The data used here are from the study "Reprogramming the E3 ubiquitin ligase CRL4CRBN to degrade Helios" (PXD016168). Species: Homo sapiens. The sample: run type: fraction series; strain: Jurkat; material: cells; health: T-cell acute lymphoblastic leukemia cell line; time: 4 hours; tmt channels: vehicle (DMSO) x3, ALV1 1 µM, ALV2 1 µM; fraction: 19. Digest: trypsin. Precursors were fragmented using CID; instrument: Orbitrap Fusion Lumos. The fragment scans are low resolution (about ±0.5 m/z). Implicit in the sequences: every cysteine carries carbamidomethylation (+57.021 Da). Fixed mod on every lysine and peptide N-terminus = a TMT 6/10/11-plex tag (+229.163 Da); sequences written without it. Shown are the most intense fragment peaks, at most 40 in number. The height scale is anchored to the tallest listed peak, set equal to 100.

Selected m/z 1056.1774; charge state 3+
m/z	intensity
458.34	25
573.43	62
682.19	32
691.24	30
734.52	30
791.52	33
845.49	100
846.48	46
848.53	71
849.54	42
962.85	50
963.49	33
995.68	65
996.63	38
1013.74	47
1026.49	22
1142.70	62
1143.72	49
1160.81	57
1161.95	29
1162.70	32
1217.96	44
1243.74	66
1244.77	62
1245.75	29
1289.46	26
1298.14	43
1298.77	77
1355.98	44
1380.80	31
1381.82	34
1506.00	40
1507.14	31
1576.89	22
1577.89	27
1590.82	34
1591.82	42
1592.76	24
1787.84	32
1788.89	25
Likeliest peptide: LDDTGNPICSCQPVHTFFGGPTCK (90%)
PTMs: only the fixed ones
Molecular formula: C131[13C]8H214N34[15N]2O42S3
Calculated mass: 3165.5088 Da
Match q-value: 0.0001
Protein: E3 ubiquitin-protein ligase RFWD3 (RFWD3, Q6PCD5)
Position in protein: 674-697
Precursor neutral mass: 3165.510 Da
Order not shown by the fragments: L1-D2, T4-N6, P7-Q12, P13-V14, P21-K24
Labelled peaks:
y4 734.52
y5 791.52
y6 848.53
y7 995.68
y8 1142.70
y9 1243.74
y10 1380.80
y10^2+ 691.24
y12 1576.89
b2 458.34
b3 573.43
b6 845.49
b12 1590.82
b15^2+ 962.85
y21-17^2+ 1289.46
b6 isotope 846.48
y6 isotope 849.54
y7 isotope 996.63
y8 isotope 1143.72
y9 isotope 1244.77
y12 isotope 1577.89